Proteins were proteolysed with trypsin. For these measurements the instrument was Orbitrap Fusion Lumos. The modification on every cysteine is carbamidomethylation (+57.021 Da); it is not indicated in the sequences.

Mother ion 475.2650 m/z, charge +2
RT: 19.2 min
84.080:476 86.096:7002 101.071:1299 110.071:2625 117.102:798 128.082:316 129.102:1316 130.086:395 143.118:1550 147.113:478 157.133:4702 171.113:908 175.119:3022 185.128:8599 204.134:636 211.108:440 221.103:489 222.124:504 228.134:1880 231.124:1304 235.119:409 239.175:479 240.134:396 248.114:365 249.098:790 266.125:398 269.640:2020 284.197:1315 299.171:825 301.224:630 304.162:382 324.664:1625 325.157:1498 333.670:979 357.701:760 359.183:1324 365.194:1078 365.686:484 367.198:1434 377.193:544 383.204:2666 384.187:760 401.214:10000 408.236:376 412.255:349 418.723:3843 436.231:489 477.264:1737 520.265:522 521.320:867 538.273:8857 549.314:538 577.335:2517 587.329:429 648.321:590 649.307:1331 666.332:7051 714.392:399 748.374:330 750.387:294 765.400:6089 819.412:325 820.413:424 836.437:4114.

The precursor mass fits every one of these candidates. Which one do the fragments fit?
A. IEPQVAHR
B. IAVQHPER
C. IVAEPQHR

Choice B, IAVQHPER.

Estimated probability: 99%
Explained peaks: 86.096 (immonium L/I), 101.071 (immonium Q), 110.071 (immonium H), 143.118 (internal-AV-CO), 157.133 (a2), 171.113 (internal-AV), 175.119 (y1), 185.128 (b2), 228.134 (internal-VQ), 235.119 (internal-HP), 266.125 (internal-QH), 269.640 (y4 2+), 284.197 (b3), 299.171 (internal-AVQ), 304.162 (y2), 324.664 (y5-H2O 2+), 325.157 (y5-NH3 2+), 333.670 (y5 2+), 365.194 (internal-VQH), 383.204 (y6 2+), 384.187 (y3-NH3), 401.214 (y3), 412.255 (b4), 418.723 (y7 2+), 436.231 (internal-AVQH), 520.265 (y4-H2O), 521.320 (a5), 538.273 (y4), 549.314 (b5), 648.321 (y5-H2O), 649.307 (y5-NH3), 666.332 (y5), 748.374 (y6-NH3), 765.400 (y6), 819.412 (y7-NH3), 836.437 (y7)